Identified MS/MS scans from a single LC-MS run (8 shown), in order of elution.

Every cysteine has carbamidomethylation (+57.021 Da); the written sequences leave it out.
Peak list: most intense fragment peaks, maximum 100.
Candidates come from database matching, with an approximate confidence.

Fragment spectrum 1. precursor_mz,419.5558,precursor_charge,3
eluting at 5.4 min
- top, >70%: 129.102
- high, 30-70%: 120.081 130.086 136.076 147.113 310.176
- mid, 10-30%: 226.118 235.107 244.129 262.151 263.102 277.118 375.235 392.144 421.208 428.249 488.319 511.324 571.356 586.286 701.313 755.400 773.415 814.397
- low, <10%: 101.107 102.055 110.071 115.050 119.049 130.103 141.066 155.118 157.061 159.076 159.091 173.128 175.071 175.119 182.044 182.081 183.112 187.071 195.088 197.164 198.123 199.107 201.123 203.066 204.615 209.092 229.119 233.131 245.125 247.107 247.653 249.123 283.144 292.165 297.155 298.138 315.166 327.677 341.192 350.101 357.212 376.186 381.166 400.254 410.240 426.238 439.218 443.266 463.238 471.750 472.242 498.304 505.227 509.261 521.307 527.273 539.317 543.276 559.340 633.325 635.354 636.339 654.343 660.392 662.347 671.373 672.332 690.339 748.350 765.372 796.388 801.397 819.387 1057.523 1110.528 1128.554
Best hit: KADKLDFEYK (very strong)
PTMs: none | Error: +0.6 ppm | Cleavages seen: 9 of 9 | Residues whose order the peaks leave open: none
Identified fragments: 101.107 a1; 102.055 imm. E; 120.081 imm. F; 129.102 y1-H2O; 130.086 y1-NH3; 136.076 imm. Y; 147.113 y1; 159.076 internal-AD-CO; 183.112 b2-NH3; 187.071 internal-AD; 201.123 internal-LD-CO; 229.119 internal-LD; 235.107 internal-DF-CO; 244.129 internal-DK; 249.123 internal-FE-CO; 263.102 internal-DF; 277.118 internal-FE; 292.165 y2-H2O; 297.155 b3-H2O; 298.138 b3-NH3; 310.176 y2; 315.166 b3; 327.677 b6-NH3++; 357.212 internal-DKL; 376.186 internal-LDF; 392.144 internal-DFE; 421.208 y3-H2O; 426.238 b4-NH3; 428.249 internal-ADKL; 439.218 y3; 463.238 y7-NH3++; 471.750 y7++; 472.242 internal-DKLD; 505.227 internal-LDFE; 539.317 b5-NH3; 586.286 y4; 654.343 b6-NH3; 671.373 b6; 701.313 y5; 796.388 y6-H2O; 814.397 y6; 1057.523 y8; 1128.554 y9

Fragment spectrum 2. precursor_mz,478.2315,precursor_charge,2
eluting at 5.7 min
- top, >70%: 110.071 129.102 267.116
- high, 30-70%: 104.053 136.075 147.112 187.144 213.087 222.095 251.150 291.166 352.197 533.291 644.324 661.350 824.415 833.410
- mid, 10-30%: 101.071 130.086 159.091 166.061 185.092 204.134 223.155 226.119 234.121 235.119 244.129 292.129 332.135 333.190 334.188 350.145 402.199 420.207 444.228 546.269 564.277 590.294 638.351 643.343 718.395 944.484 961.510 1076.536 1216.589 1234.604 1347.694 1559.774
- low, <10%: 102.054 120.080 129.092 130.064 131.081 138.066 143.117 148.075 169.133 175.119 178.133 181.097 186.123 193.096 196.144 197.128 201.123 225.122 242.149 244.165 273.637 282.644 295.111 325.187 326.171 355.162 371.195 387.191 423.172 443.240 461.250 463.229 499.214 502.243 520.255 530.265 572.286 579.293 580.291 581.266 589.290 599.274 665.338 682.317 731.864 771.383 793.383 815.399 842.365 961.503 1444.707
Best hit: MYQLESGK (very strong)
PTMs: none | Error: +0.4 ppm | Cleavages seen: 7 of 7 | Residues whose order the peaks leave open: none
Identified fragments: 101.071 imm. Q; 102.054 imm. E; 104.053 imm. M; 129.102 y1-H2O; 130.086 y1-NH3; 136.075 imm. Y; 147.112 y1; 186.123 y2-H2O; 204.134 y2; 267.116 a2; 291.166 y3; 295.111 b2; 371.195 internal-QLE; 402.199 y4-H2O; 420.207 y4; 423.172 b3; 533.291 y5; 643.343 y6-H2O; 644.324 y6-NH3; 661.350 y6; 824.415 y7

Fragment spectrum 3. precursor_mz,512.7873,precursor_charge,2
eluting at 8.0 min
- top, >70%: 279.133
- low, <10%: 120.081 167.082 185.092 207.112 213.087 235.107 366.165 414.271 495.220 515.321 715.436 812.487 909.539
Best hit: DPPSITPAVK (very strong)
PTMs: none | Error: -0.0 ppm | Cleavages seen: 5 of 9 | Residues whose order the peaks leave open: S4-I5, P7-K10
Identified fragments: 185.092 a2; 213.087 b2; 414.271 y4; 515.321 y5; 715.436 y7; 812.487 y8; 909.539 y9

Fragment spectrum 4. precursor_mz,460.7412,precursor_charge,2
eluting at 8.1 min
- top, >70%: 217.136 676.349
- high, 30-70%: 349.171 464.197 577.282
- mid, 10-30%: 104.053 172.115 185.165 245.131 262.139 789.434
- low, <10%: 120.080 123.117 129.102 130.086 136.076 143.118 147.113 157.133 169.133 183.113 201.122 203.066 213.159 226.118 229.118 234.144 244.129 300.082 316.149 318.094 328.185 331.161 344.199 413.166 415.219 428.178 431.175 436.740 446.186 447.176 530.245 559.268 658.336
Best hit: MLVLDSDK (very strong)
PTMs: none | Error: -0.7 ppm | Cleavages seen: 7 of 7 | Residues whose order the peaks leave open: none
Identified fragments: 104.053 imm. M; 129.102 y1-H2O; 130.086 y1-NH3; 147.113 y1; 185.165 internal-LV-CO; 201.122 internal-LD-CO; 203.066 internal-DS; 213.159 internal-LV; 217.136 a2; 229.118 internal-LD; 244.129 y2-H2O; 245.131 b2; 262.139 y2; 300.082 internal-DSD-H2O; 316.149 internal-LDS; 318.094 internal-DSD; 328.185 internal-VLD; 331.161 y3-H2O; 344.199 b3; 349.171 y3; 415.219 internal-VLDS; 431.175 internal-LDSD; 446.186 y4-H2O; 464.197 y4; 559.268 y5-H2O; 577.282 y5; 658.336 y6-H2O; 676.349 y6; 789.434 y7

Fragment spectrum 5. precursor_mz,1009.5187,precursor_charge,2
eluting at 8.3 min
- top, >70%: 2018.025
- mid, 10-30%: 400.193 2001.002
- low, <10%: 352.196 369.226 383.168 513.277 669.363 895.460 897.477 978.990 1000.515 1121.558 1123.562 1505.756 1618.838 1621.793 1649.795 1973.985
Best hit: RQDLPSSLPEPETQAPPR (strong)
PTMs: none | Error: -0.0 ppm | Cleavages seen: 6 of 17 | Residues whose order the peaks leave open: R1-D3, P5-L8, P9-E10, P11-E12, T13-A15, P16-R18
Identified fragments: 352.196 y3-NH3; 369.226 y3; 383.168 b3-NH3; 400.193 b3; 513.277 b4; 669.363 y6; 895.460 y8; 897.477 b8; 1000.515 precursor-H2O++; 1121.558 y10; 1123.562 b10; 1505.756 y14; 1618.838 y15; 1649.795 b15; 2018.025 precursor

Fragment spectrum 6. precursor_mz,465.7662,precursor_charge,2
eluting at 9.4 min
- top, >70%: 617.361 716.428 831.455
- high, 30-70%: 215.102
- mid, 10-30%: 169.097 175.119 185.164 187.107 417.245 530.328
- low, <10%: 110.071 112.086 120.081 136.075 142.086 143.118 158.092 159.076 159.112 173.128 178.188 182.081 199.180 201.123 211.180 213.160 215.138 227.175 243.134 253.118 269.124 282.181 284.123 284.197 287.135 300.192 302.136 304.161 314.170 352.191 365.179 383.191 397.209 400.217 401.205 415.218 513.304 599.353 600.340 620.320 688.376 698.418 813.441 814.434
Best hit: VDVSLIER (very strong)
PTMs: none | Error: -0.4 ppm | Cleavages seen: 7 of 7 | Residues whose order the peaks leave open: none
Identified fragments: 112.086 imm. R-NH3; 158.092 y1-NH3; 173.128 internal-SL-CO; 175.119 y1; 187.107 a2; 199.180 internal-LI-CO; 201.123 internal-SL; 215.102 b2; 215.138 internal-IE-CO; 227.175 internal-LI; 243.134 internal-IE; 282.181 internal-VSL-H2O; 284.123 internal-DVS-H2O; 287.135 y2-NH3; 300.192 internal-VSL; 302.136 internal-DVS; 304.161 y2; 314.170 b3; 383.191 b4-H2O; 400.217 y3-NH3; 401.205 b4; 415.218 internal-DVSL; 417.245 y3; 513.304 y4-NH3; 530.328 y4; 599.353 y5-H2O; 600.340 y5-NH3; 617.361 y5; 698.418 y6-H2O; 716.428 y6; 813.441 y7-H2O; 814.434 y7-NH3; 831.455 y7

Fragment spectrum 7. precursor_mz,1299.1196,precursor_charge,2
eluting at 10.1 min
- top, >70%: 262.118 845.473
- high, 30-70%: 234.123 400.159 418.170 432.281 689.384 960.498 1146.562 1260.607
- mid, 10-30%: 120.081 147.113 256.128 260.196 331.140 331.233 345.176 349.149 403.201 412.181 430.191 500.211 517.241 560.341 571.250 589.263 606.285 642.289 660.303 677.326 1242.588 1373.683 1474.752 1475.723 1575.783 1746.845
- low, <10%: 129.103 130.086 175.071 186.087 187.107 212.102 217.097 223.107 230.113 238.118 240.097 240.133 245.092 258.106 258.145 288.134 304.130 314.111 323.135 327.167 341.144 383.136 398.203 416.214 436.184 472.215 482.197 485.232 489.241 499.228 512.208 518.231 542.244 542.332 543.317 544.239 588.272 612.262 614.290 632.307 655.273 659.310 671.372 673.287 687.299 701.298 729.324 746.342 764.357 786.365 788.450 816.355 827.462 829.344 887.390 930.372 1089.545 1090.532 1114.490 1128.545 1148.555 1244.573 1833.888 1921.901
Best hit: NFSSVAASSGNTTLNGEDGVEQTAIK (very strong)
PTMs: none | Error: -0.2 ppm | Cleavages seen: 22 of 25 | Residues whose order the peaks leave open: N1-F2, V5-A6, G10-N11
Identified fragments: 120.081 imm. F; 129.103 y1-H2O; 130.086 y1-NH3; 147.113 y1; 175.071 internal-SS; 187.107 internal-SV; 212.102 internal-QT-H2O; 230.113 internal-QT; 234.123 a2; 240.097 internal-EQ-H2O; 240.133 internal-SVA-H2O; 245.092 b2-NH3; 258.106 internal-EQ; 258.145 internal-SVA; 260.196 y2; 262.118 b2; 331.140 b3-H2O; 331.233 y3; 345.176 internal-SSVA; 349.149 b3; 418.170 b4-H2O; 430.191 internal-EQTA; 432.281 y4; 436.184 b4; 517.241 b5-H2O; 542.332 y5-H2O; 543.317 y5-NH3; 560.341 y5; 588.272 b6-H2O; 589.263 b6-NH3; 606.285 b6; 659.310 b7-H2O; 660.303 b7-NH3; 671.372 y6-H2O; 677.326 b7; 689.384 y6; 746.342 b8-H2O; 764.357 b8; 788.450 y7; 827.462 y8-H2O; 845.473 y8; 960.498 y9; 1089.545 y10; 1128.545 y11-H2O; 1146.562 y11; 1242.588 y12-H2O; 1260.607 y12; 1373.683 y13; 1474.752 y14; 1575.783 y15; 1746.845 y17; 1833.888 y18

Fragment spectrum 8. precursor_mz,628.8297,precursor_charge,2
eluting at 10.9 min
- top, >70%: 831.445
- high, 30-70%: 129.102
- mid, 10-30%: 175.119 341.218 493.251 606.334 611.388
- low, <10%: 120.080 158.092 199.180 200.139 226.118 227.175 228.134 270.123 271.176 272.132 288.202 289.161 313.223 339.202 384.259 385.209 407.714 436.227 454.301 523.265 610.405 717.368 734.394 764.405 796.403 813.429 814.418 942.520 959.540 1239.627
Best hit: (pyro)-QWKPQLGFNR (very strong)
PTMs: cyclisation to pyroglutamate on the N-terminus | Error: -1.1 ppm | Cleavages seen: 8 of 9 | Residues whose order the peaks leave open: Q1-W2
Identified fragments: 120.080 imm. F; 158.092 y1-NH3; 175.119 y1; 226.118 internal-PQ; 270.123 a2; 272.132 y2-NH3; 289.161 y2; 339.202 internal-PQL; 407.714 y7-NH3++; 436.227 y3; 493.251 y4; 523.265 b4; 606.334 y5; 717.368 y6-NH3; 734.394 y6; 764.405 b6; 814.418 y7-NH3; 831.445 y7; 942.520 y8-NH3; 959.540 y8

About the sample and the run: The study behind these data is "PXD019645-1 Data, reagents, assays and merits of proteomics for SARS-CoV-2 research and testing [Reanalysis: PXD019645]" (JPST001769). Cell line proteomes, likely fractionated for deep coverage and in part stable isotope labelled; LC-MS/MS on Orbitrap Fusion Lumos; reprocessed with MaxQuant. Digestion enzyme: trypsin. Mass spectrometer used: Orbitrap Fusion Lumos.